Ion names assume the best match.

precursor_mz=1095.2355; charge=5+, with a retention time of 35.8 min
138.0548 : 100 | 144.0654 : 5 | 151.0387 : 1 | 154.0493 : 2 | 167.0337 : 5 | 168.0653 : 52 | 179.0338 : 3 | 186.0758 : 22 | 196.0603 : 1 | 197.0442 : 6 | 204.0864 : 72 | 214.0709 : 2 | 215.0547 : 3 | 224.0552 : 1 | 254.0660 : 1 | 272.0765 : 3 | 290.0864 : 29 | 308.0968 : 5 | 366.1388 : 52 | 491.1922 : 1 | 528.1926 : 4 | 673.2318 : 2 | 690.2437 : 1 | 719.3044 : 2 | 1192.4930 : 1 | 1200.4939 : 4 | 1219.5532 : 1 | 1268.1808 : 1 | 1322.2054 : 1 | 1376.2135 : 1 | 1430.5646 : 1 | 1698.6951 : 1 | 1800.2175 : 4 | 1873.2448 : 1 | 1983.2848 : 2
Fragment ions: no ion series assigned
Proposed sequence: none found
Observed mass: 5471.141 Da

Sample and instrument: This one is from Mus musculus. Digestion was done with trypsin. Instrument and fragmentation method: Q Exactive, HCD.